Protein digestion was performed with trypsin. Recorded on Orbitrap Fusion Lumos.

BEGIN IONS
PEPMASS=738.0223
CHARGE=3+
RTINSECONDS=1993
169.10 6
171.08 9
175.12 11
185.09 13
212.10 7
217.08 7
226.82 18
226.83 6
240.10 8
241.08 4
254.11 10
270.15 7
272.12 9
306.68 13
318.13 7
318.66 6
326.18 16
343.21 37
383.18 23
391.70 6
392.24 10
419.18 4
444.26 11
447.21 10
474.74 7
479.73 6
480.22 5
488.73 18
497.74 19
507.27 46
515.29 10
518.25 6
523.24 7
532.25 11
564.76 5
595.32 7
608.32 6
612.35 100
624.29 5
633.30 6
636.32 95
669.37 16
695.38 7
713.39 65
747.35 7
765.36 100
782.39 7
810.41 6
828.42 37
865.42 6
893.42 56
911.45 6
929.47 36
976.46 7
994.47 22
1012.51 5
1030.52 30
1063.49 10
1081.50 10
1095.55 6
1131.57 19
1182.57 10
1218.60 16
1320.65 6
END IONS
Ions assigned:
* 169.10 = internal PA
* 175.12 = y1
* 217.08 = internal TD
* 270.15 = internal TPA
* 306.68 = y6^2
* 318.13 = internal TTD
* 326.18 = y3-NH3
* 343.21 = y3
* 392.24 = b1
* 419.18 = internal TTTD
* 444.26 = y4
* 507.27 = b2
* 515.29 = y5
* 595.32 = y6-NH3
* 608.32 = a3
* 612.35 = y6
* 636.32 = b3
* 695.38 = y7-H2O
* 713.39 = y7
* 747.35 = b4-H2O
* 765.36 = b4
* 810.41 = y8-H2O
* 828.42 = y8
* 865.42 = a5
* 893.42 = b5
* 911.45 = y9-H2O
* 929.47 = y9
* 976.46 = b6-H2O
* 994.47 = b6
* 1012.51 = y10-H2O
* 1030.52 = y10
* 1063.49 = b7-H2O
* 1081.50 = b7
* 1131.57 = y11
* 1218.60 = y12
Interpretation: [+304.2071]-SDEEQTSTTTDTPATPAR, 0.99
PTMs: a TMTpro tag on the N-terminus
Formula: C83[13C]7H147N23[15N]2O39
Calculated monoisotopic mass: 2211.0464 Da
Mass error: -0.6 ppm
Explained intensity: 76%
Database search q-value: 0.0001
Observed mass: 2211.045 Da
Order not fixed by the main ion series: P16-A17